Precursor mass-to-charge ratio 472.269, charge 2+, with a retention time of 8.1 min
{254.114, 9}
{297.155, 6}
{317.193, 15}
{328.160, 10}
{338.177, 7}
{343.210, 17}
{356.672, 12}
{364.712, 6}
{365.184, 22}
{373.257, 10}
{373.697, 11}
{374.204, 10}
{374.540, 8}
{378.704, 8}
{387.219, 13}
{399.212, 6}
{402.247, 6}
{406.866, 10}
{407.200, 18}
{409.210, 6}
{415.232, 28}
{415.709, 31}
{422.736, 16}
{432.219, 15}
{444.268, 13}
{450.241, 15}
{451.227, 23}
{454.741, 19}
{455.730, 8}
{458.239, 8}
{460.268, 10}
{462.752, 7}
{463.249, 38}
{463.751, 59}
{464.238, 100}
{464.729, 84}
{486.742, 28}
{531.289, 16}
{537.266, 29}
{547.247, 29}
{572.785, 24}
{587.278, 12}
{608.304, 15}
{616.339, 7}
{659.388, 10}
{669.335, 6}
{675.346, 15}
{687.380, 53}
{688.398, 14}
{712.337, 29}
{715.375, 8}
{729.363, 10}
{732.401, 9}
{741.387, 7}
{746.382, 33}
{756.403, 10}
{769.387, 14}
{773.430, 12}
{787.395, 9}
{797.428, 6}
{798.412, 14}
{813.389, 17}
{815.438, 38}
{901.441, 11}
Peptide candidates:
1. KQAQDVVR - fairly confident
Modifications: none
Theoretical neutral mass: 942.5247 Da
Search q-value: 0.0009
Taxon: Myxococcus xanthus
Precursor neutral mass: 942.523 Da
Order not shown by the fragments: Q4-D5, V6-R8
Peak annotations: y3 at 373.257; y7-H2O^2 at 399.212; precursor-NH3^2 at 463.751; y5 at 616.339; y6 at 687.380; y7-H2O at 797.428; y7-NH3 at 798.412; y7 at 815.438

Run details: The sample was prepared from Myxococcus xanthus. Experimental condition: material: cells; treatment: biotin 100 µM and cephalexin 35 µg/ml; time: 4 h; medium: 1% CTT liquid medium; extract: streptavidin enrichment of biotinylated proteins, on-bead tryptic digest. Digestion enzyme: trypsin. Spectra were recorded on Orbitrap Exploris 480 using HCD fragmentation.